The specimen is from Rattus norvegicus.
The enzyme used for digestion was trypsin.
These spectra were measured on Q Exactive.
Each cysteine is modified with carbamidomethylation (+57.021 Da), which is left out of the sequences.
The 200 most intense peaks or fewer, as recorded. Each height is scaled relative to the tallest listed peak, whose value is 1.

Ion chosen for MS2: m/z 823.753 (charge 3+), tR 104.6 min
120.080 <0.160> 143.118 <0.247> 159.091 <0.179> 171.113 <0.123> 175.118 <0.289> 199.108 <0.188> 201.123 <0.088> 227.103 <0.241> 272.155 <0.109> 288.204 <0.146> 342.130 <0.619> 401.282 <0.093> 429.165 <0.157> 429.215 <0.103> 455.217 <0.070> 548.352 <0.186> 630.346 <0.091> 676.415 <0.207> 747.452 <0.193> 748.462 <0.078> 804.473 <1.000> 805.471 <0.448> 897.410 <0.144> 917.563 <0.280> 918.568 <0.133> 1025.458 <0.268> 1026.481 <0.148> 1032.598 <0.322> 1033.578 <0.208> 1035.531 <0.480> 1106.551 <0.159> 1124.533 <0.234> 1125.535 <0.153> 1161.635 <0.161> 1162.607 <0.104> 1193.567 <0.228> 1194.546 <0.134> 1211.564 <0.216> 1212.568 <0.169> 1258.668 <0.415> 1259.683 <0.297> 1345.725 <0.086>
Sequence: GLTMLDHEQVSPEDLGAQFLIR
Probability correct: 0.99
Competing matches: n/a
Mods: none; Molecular formula: C108H173N29O35S; Calculated mass: 2468.2370 Da; Backbone bonds with an ion: 16 of 21; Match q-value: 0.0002; Residues the ladder does not order: G1-L2, M4-E8
Explained peaks: y7 (804.473), int(PED) (342.130), y7 13C (805.471), y11 (1258.668), y9 (1032.598), y1 (175.118), y8 (917.563), b9 (1025.458), a2 (143.118), int(PE) (227.103), b10 (1124.533), b11-H2O (1193.567), b11 (1211.564), y5 (676.415), y6 (747.452), int(PE-CO) (199.108), y4 (548.352), b11 13C (1212.568), y10 (1161.635), immonium F (120.080), b10-H2O (1106.551), b10 13C (1125.535), b19-NH3^2 (1026.481), y2 (288.204), b8 (897.410), b11-NH3 (1194.546), y8 13C (918.568), b2 (171.113), b3 (272.155), y3 (401.282), y12 (1345.725), y6 13C (748.462), int(PEDL) (455.217)